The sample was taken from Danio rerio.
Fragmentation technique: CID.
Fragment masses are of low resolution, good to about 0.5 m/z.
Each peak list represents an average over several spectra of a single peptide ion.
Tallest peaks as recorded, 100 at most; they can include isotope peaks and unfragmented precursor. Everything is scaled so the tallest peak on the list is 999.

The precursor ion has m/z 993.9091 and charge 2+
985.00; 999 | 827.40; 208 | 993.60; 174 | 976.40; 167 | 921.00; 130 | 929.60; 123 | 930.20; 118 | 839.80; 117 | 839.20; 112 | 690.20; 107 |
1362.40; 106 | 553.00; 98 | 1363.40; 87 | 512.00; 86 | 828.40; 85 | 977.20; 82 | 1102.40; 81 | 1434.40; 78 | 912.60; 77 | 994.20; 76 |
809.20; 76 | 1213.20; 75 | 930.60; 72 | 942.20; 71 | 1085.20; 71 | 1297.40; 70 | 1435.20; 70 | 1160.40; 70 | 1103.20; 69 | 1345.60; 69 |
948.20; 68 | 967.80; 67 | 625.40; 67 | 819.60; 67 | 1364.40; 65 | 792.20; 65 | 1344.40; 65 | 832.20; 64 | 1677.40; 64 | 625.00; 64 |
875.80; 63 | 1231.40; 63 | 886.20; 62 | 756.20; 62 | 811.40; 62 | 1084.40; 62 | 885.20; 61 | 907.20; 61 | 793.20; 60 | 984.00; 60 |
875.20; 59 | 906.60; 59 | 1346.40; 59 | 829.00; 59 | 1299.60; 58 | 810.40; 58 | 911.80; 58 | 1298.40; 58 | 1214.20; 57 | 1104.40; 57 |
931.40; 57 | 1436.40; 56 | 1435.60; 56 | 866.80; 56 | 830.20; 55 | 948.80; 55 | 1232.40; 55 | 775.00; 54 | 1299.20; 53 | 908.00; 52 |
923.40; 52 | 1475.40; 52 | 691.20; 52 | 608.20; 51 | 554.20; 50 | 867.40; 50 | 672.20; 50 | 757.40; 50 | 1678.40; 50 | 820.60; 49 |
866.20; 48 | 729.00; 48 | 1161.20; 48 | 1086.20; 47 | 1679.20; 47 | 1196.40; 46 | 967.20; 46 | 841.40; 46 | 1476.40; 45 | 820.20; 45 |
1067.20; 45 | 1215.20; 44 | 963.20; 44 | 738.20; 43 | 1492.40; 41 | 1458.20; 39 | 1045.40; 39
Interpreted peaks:
| m/z | ion |
|---|---|
| 553.00 | y5 |
| 690.20 | y6 |
| 827.40 | y7 |
| 942.20 | y8 |
| 1102.40 | y9 |
| 1231.40 | y10 |
| 1362.40 | y11 |
| 1475.40 | y12 |
| 512.00 | b4 |
| 756.20 | b6 |
| 885.20 | b7 |
| 1045.40 | b8 |
| 1160.40 | b9 |
| 1297.40 | b10 |
| 1434.40 | b11 |
| 1677.40 | b14 |
| 839.20 | b14++ |
| 921.00 | b15++ |
| 672.20 | y6-H2O |
| 809.20 | y7-H2O |
| 1084.40 | y9-H2O |
| 1344.40 | y11-H2O |
| 608.20 | b5-NH3 |
| 985.00 | parent-H2O++ |
| 691.20 | y6 13C |
| 828.40 | y7 13C |
| 1232.40 | y10 13C |
| 1298.40 | b10 13C |
| 1363.40 | y11 13C |
| 1476.40 | y12 13C |
| 1678.40 | b14 13C |
Shortlist:
  GYQYIMEC(+57.02)DHHGGEYK | firm
Mods: carbamidomethylation on C8; Molecular formula: C86H119N23O28S2; Bonds covered: 10 of 15